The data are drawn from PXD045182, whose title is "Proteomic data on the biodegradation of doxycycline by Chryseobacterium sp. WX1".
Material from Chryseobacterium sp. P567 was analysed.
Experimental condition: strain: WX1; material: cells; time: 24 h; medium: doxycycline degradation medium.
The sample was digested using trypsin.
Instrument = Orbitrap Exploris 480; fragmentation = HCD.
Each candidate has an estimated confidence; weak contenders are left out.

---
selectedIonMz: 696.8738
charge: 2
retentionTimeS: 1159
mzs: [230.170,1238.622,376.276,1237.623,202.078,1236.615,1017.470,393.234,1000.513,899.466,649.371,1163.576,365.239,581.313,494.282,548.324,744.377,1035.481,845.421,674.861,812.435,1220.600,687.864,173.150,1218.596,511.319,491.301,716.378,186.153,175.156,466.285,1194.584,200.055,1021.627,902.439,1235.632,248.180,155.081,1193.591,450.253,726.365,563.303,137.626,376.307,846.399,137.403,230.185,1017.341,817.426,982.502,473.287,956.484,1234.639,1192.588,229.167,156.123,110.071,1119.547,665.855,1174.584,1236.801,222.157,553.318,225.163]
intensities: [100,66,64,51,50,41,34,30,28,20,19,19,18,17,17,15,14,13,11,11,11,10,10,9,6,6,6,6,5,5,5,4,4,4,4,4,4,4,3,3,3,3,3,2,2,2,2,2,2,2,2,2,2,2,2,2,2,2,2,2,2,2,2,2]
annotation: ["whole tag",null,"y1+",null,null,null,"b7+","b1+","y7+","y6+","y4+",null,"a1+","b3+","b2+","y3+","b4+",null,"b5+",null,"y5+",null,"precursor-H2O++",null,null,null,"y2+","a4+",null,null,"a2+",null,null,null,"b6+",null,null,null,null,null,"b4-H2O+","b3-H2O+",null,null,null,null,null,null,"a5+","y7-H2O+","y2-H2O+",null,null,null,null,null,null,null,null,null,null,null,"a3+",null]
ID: (+229.16)-YTSYTGDK(+229.16) - 99%
Modified residues: a TMT 6/10/11-plex tag on the N-terminus and a TMT 6/10/11-plex tag on K8 | Monoisotopic mass: 1391.7338 Da | Precursor mass error: -0.6 ppm | Matched intensity: 55% | Bond coverage: 7 of 7 | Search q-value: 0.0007 | Precursor neutral mass: 1391.733 Da | Order taken from the database: none